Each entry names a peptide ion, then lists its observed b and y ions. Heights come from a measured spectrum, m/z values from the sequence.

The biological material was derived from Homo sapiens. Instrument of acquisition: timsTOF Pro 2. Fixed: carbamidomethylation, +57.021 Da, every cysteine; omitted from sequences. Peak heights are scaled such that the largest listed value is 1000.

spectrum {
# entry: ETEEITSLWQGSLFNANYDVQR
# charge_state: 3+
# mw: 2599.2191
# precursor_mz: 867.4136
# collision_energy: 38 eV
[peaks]
> 402.2459: 557 (y3)
> 517.2729: 479 (y4)
> 602.2668: 529 (b5)
> 703.3145: 157 (b6)
> 794.3792: 471 (y6)
> 849.4052: 1000 (y14++)
> 865.4163: 507 (y7)
> 979.4592: 464 (y8)
> 1126.5276: 650 (y9)
> 1239.6117: 164 (y10)
}

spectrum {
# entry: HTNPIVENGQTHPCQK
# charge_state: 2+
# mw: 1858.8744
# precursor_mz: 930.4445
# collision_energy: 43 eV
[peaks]
> 435.2020: 1000 (y3)
> 532.2548: 833 (y4)
> 563.2936: 407 (b5)
> 662.3621: 531 (b6)
> 770.3614: 309 (y6)
> 791.4046: 123 (b7)
> 1069.4844: 512 (y9)
> 1090.5276: 376 (b10)
> 1198.5270: 290 (y10)
> 1297.5953: 654 (y11)
> 1328.6342: 278 (b12)
> 1507.7322: 296 (y13)
}

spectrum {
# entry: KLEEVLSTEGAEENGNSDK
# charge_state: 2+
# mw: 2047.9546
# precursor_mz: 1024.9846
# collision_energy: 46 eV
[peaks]
> 500.2715: 743 (b4)
> 599.3399: 1000 (b5)
> 634.2791: 550 (y6)
> 712.4240: 886 (b6)
> 799.4560: 322 (b7)
> 1029.5463: 157 (b9)
> 1450.6293: 428 (y14)
> 1529.7329: 657 (b14)
}

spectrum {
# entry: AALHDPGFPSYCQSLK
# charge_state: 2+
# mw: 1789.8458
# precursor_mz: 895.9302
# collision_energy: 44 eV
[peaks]
> 393.2245: 861 (b4)
> 475.2875: 910 (y4)
> 508.2514: 1000 (b5)
> 662.3256: 877 (b7)
> 798.3815: 729 (y6)
> 809.3940: 697 (b8)
> 982.4662: 582 (y8)
> 1283.6089: 713 (y11)
> 1535.6947: 549 (y13)
}

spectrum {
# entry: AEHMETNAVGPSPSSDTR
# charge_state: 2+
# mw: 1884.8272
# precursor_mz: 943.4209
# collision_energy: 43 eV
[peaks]
> 276.1666: 385 (y2)
> 338.1459: 762 (b3)
> 469.1864: 359 (b4)
> 598.2290: 268 (b5)
> 662.3104: 559 (y6)
> 699.2767: 680 (b6)
> 813.3196: 281 (b7)
> 846.3952: 342 (y8)
> 884.3567: 554 (b8)
> 903.4166: 1000 (y9)
> 983.4251: 520 (b9)
> 1002.4850: 277 (y10)
> 1040.4465: 173 (b10)
> 1187.5651: 294 (y12)
> 1224.5314: 372 (b12)
> 1288.6128: 229 (y13)
> 1548.6959: 390 (y15)
}

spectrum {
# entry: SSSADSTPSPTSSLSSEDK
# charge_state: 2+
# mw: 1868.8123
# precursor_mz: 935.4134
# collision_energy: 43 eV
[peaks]
> 448.1674: 487 (b5)
> 535.1995: 957 (b6)
> 565.2464: 385 (y5)
> 636.2471: 1000 (b7)
> 1018.4324: 718 (b11)
> 1234.5797: 359 (y12)
}